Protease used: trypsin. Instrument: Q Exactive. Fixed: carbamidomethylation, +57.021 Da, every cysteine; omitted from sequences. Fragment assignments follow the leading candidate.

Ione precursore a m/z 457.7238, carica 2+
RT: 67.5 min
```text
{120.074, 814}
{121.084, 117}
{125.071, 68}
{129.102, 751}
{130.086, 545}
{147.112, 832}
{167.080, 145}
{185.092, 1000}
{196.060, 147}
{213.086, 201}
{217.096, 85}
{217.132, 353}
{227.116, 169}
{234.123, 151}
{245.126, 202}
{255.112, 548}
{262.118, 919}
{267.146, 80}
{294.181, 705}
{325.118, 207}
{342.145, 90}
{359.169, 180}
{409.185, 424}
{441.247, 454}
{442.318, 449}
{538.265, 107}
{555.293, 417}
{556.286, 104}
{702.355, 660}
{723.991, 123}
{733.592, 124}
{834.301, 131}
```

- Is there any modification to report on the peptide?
  No.

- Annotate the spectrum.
  147.112 is y1, 294.181 is y2, 441.247 is y3, 555.293 is y4, 702.355 is y5, 213.086 is b2, 129.102 is y1-H2O, 130.086 is y1-NH3, 538.265 is y4-NH3, 342.145 is b3-H2O, 185.092 is a2, 217.132 is int. PF-CO, 234.123 is int. FN-CO, 245.126 is int. PF, 262.118 is int. FN, 359.169 is int. PFN, 409.185 is int. FNF

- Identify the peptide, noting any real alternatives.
  DPFNFFK
How sure: 0.99

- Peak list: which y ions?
  y1, y2, y3, y4 and y5.

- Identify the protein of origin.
  ATP-dependent zinc metalloprotease FtsH (ftsH, A0AA87TEG4, Treponema medium), residues 16 to 22.